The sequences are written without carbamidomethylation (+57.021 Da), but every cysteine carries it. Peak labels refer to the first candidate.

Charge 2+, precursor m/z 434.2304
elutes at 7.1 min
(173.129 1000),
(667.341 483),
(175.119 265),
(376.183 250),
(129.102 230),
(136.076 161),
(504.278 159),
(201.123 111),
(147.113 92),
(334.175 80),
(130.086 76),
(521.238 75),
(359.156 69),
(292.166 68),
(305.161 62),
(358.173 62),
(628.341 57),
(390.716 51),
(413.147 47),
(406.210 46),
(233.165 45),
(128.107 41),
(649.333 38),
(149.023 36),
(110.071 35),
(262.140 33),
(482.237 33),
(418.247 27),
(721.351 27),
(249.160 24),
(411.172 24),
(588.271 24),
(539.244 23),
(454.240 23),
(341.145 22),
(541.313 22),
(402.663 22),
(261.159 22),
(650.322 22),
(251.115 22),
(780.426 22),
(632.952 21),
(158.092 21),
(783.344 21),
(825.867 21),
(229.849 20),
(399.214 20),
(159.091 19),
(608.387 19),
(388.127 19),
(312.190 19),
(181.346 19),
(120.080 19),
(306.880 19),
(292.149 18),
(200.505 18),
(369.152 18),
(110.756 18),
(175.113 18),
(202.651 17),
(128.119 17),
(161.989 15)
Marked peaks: {"147.113": "y1 +K", "262.140": "y2 +D", "376.183": "y3 +N", "504.278": "y4 +K", "667.341": "y5 +Y", "334.175": "y5^2+", "780.426": "y6 +L", "390.716": "y6^2+", "201.123": "b2 +SL", "721.351": "b6", "129.102": "y1-H2O", "130.086": "y1-NH3", "358.173": "y3-H2O", "359.156": "y3-NH3", "649.333": "y5-H2O", "173.129": "a2", "292.166": "internal-YK", "406.210": "internal-YKN", "521.238": "internal-YKND", "136.076": "imm(Y)"}
Matches:
#1 SLYKNDK, probability 99%
Modifications: none; Molecular formula: C38H62N10O13; Matched intensity: 71%; Backbone bonds with an ion: 6 of 6; Measured neutral mass: 866.446 Da

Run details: The protease used was trypsin. The instrument used was Q Exactive.